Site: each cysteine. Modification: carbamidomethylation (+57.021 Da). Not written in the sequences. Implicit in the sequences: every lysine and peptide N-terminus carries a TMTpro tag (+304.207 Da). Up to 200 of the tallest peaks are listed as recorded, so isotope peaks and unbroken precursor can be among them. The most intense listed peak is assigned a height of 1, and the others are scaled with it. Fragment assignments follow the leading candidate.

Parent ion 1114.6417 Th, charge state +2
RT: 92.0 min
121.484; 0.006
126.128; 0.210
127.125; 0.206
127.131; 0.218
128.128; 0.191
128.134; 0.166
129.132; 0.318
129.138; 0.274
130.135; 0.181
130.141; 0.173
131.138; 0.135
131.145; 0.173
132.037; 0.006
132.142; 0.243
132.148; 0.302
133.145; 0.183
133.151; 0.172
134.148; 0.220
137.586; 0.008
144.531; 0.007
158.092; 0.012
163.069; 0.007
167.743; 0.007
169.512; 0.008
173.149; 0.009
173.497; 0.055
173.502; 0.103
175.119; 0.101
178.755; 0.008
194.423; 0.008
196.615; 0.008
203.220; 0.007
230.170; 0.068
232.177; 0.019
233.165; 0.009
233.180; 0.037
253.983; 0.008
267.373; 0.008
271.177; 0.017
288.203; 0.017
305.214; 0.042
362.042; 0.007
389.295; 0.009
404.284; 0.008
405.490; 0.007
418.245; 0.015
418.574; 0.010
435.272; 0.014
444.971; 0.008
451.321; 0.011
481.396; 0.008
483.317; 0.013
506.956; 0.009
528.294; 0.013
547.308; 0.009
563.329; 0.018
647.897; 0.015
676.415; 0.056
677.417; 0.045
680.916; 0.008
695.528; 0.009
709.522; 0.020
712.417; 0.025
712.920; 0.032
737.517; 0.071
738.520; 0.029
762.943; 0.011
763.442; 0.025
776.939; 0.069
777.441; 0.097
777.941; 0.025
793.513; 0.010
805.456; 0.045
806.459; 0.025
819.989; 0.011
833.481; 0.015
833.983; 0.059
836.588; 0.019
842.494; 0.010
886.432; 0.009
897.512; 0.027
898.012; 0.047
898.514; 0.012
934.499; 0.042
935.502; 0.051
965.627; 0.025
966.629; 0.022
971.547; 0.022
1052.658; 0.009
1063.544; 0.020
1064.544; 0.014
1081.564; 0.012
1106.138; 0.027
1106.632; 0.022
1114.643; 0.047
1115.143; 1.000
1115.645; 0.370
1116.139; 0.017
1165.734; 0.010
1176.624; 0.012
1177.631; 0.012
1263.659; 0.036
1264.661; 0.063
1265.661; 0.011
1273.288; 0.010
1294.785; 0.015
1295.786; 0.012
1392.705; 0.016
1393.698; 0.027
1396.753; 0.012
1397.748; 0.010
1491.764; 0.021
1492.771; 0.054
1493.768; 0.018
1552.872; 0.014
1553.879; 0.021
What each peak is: 175.119 = y1 +R, 288.203 = y2 +L, 435.272 = y3 +F, 563.329 = y4 +Q, 676.415 = y5 +I, 805.456 = y6 +E, 934.499 = y7 +E, 1063.544 = y8 +E, 1176.624 = y9 +L, 1263.659 = y10 +S, 1392.705 = y11 +E, 1491.764 = y12 +V, 737.517 = b1 +K, 836.588 = b2 +V, 965.627 = b3 +E, 1052.658 = b4 +S, 1165.734 = b5 +L, 1294.785 = b6 +E, 647.897 = b6++, 712.417 = b7++ +E, 1552.872 = b8 +E, 776.939 = b8++, 833.481 = b9++ +I, 897.512 = b10++ +Q, 158.092 = y1-NH3, 271.177 = y2-NH3, 418.245 = y3-NH3, 709.522 = a1, 1106.138 = precursor-NH3++, 1114.643 = precursor++, 305.214 = cleaved tag, 126.128 = tag reporter, 127.125 = tag reporter, 127.131 = tag reporter, 128.128 = tag reporter, 128.134 = tag reporter, 129.132 = tag reporter, 129.138 = tag reporter, 130.135 = tag reporter, 130.141 = tag reporter, 131.138 = tag reporter, 131.145 = tag reporter, 132.142 = tag reporter, 132.148 = tag reporter, 133.145 = tag reporter, 133.151 = tag reporter, 134.148 = tag reporter, 677.417 = y5 isotope, 712.920 = b7++ isotope, 738.520 = b1 isotope, 777.441 = b8++ isotope, 777.941 = b8++ 2nd isotope, 806.459 = y6 isotope, 898.012 = b10++ isotope, 898.514 = b10++ 2nd isotope, 966.629 = b3 isotope, 1064.544 = y8 isotope, 1106.632 = precursor-NH3++ isotope, 1177.631 = y9 isotope, 1295.786 = b6 isotope, 1553.879 = b8 isotope
Best hit: KVESLEEEIQFLR (prob. 99%)
PTMs: only the fixed ones | Calculated monoisotopic mass: 2227.2709 Da | Matched intensity: 67% | Bonds covered: 12 of 12 | Protein match: Glial fibrillary acidic protein (Gfap, P47819) | Position in protein: 187-199 | Taxon: Rattus norvegicus | Measured neutral mass: 2227.269 Da | Residues the ladder does not order: none

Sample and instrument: Sample from Rattus norvegicus. The sample: material: whole brain. Protein digestion was performed with trypsin. Spectra were acquired by HCD fragmentation; the instrument was Orbitrap Fusion.